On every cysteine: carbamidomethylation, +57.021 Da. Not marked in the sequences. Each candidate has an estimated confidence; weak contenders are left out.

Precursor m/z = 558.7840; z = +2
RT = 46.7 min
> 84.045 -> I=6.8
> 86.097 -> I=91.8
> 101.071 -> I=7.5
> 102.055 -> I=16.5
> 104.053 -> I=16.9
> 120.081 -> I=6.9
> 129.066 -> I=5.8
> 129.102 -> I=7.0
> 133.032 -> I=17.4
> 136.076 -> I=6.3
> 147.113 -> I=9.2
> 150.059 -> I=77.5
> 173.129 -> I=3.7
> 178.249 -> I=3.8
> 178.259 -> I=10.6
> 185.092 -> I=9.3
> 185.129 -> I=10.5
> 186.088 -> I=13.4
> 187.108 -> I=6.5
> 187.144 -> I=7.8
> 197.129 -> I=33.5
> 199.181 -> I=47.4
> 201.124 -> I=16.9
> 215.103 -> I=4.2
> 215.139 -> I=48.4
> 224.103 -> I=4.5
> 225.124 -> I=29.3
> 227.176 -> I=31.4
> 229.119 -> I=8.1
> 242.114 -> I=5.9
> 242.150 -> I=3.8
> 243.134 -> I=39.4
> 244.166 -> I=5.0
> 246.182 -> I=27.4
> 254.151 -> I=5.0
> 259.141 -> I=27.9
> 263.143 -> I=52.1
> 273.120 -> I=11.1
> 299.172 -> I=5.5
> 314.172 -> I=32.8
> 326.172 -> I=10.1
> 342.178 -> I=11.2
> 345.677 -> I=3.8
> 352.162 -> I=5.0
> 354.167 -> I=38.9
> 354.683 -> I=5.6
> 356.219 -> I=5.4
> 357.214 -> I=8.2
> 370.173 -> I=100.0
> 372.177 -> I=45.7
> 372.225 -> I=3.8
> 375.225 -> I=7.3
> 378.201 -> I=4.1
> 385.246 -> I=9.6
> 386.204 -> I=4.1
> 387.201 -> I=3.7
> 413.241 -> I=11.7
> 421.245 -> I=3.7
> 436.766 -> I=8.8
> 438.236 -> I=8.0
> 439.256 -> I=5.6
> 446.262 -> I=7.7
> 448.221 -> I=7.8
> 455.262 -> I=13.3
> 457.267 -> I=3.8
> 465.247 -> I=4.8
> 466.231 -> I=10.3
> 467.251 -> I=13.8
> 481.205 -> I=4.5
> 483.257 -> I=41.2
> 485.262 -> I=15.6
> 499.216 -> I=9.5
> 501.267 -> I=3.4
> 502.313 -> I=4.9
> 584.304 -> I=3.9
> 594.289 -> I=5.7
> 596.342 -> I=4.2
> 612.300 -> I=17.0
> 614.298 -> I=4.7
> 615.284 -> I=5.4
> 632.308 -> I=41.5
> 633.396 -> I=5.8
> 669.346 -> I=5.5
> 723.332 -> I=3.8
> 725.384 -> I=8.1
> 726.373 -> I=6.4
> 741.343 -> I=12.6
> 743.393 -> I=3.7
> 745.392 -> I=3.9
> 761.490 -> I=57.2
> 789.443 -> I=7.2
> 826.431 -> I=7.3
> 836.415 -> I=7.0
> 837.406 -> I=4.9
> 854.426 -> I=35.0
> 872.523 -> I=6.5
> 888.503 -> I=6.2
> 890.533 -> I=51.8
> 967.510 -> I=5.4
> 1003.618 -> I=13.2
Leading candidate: EIELPSGQLM
P(correct): 99%
Also possible: nothing close
Precursor mass error: +0.2 ppm | Cleavages seen: 7 of 9 | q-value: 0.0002 | Cleavage: one end was not made by the enzyme | Residues the ladder does not order: E1-I2, P5-S6
Annotated peaks: 84.045 [immonium E-H2O], 86.097 [immonium L/I], 101.071 [immonium Q], 102.055 [a1+], 104.053 [immonium M], 150.059 [y1+], 215.139 [a2+], 224.103 [internal PSG-H2O], 225.124 [b2-H2O+], 242.114 [internal PSG], 243.134 [b2+], 263.143 [y2+], 273.120 [internal SGQ], 299.172 [internal GQL], 354.167 [b3-H2O+], 356.219 [internal IEL], 370.173 [internal PSGQ], 372.177 [b3+], 386.204 [internal SGQL], 448.221 [y4+], 457.267 [a4+], 467.251 [b4-H2O+], 483.257 [internal PSGQL], 485.262 [b4+], 614.298 [y6-H2O+], 615.284 [y6-NH3+], 632.308 [y6+], 669.346 [b6+], 726.373 [b7+], 745.392 [y7+], 826.431 [a8+], 836.415 [b8-H2O+], 837.406 [b8-NH3+], 854.426 [b8+], 967.510 [b9+]

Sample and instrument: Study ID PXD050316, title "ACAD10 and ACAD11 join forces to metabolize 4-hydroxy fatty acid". The analysed material came from Homo sapiens. HA/SBP-tagged ACAD10 affinity-purified from HepG2 lysate with anti-HA or streptavidin beads; S-Trap digestion with trypsin/LysC; nano-LC reversed-phase C18 gradient; Orbitrap Fusion Lumos DDA with HCD, Orbitrap MS1/MS2; Proteome Discoverer Sequest search. Experimental condition: material: cell lysate affinity pull-down; extract: anti-HA pull-down. The digesting enzyme was trypsin. Acquired on Orbitrap Fusion Lumos with HCD.